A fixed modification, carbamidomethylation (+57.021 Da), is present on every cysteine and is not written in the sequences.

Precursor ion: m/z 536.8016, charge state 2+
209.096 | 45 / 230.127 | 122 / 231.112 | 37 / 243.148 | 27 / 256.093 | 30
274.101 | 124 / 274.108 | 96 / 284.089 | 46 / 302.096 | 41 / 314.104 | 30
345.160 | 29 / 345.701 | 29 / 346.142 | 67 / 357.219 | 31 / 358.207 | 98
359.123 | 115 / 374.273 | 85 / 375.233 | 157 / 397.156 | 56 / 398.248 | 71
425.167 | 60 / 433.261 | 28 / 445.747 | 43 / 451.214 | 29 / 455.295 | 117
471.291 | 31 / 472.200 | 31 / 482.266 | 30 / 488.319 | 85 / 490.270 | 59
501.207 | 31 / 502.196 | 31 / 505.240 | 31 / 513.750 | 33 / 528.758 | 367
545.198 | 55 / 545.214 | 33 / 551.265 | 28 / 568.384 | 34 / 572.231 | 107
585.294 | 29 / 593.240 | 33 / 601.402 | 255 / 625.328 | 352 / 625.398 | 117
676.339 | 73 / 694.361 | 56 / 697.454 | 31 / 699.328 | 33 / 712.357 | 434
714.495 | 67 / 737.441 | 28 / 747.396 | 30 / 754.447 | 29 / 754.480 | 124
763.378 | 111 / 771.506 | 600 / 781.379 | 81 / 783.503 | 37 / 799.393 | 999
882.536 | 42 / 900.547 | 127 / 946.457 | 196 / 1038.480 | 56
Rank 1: unassigned
Neutral mass: 1071.589 Da

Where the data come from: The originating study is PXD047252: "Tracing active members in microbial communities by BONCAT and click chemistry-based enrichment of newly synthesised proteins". Organisms in this study: Saccharomyces cerevisiae and Escherichia coli str. K-12 substr. W3110. The sample: extract: newly synthesised protein eluate (amino acid-blocked streptavidin beads). Cleavage enzyme: trypsin. MS/MS acquired on Bruker Daltonics timsTOF series.